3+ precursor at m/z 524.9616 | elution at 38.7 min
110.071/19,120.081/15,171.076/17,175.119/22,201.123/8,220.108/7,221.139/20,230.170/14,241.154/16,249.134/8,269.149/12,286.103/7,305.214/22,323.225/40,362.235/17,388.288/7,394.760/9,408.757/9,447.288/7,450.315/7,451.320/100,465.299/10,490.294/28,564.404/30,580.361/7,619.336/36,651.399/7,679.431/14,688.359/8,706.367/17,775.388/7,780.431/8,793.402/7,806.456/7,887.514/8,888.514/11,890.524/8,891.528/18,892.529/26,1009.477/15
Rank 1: [+304.2071]-GQESSTDIK[+304.2071] [99%]
Calculated monoisotopic mass: 1571.8652 Da
Matched intensity: 46%
Backbone bonds with an ion: 8 of 8
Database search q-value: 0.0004
Protein match: Complement C1r subcomponent-like protein (C1RL, Q9NZP8)
Residues: 64-72
Organism: Homo sapiens
Precursor neutral mass: 1571.863 Da
Fragment matches: y_1 (451.32), y_2 (564.40), y_3 (679.43), b_1 (362.24), b_2 (490.29), b_3 (619.34), b_4 (706.37), b_5 (793.40), b_7 (1009.48), b_4-H2O (688.36), b_5-H2O (775.39), whole tag (305.21)

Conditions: Derived from Homo sapiens. Protein digestion was performed with trypsin. Instrument: Orbitrap Exploris 480, HCD.